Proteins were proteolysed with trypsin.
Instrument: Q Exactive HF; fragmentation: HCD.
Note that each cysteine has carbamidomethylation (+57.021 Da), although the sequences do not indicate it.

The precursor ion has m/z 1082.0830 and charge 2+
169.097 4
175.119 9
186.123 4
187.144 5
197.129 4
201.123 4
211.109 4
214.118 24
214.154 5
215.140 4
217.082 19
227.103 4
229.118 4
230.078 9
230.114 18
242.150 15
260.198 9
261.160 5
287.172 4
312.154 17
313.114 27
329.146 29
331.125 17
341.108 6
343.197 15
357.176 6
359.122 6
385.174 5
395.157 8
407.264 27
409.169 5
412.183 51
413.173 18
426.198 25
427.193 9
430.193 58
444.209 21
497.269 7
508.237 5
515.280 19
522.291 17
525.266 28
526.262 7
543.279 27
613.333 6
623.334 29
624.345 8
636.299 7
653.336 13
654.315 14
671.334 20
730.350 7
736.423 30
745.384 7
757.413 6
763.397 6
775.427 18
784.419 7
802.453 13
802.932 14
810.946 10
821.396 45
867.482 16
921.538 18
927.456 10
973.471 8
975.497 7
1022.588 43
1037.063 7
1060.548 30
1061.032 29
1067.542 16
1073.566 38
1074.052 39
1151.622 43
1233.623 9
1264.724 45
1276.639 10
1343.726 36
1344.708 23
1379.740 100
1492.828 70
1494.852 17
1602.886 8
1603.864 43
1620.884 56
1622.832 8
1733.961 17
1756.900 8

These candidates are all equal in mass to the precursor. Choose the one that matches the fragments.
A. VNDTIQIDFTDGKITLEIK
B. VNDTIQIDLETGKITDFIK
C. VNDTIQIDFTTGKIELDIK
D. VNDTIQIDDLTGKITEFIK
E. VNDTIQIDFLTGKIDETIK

B fits best.

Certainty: 99%
Ions assigned: 186.123 a2, 187.144 internal TI-28, 197.129 internal TI-18, 201.123 internal ID-28, 214.118 b2, 214.154 internal IQ-28, 215.140 internal TI, 217.082 internal DT, 229.118 internal ID, 230.078 internal ND, 242.150 internal IQ, 260.198 y2, 261.160 internal FI, 287.172 internal TGK, 313.114 internal NDT-18, 329.146 b3, 331.125 internal NDT, 343.197 internal TIQ, 357.176 internal QID, 407.264 y3, 412.183 b4-18, 430.193 b4, 444.209 internal NDTI, 515.280 a5, 522.291 y4, 525.266 b5-18, 543.279 b5, 623.334 y5, 624.345 y11-17^2, 654.315 b6-17, 671.334 b6, 736.423 y6, 784.419 b7, 810.946 y14^2, 867.482 y15^2, 921.538 y8, 1022.588 y9, 1073.566 precursor-17^2, 1151.622 y10, 1264.724 y11, 1379.740 y12, 1492.828 y13, 1602.886 y14-18, 1603.864 y14-17, 1620.884 y14, 1733.961 y15, 1756.900 b16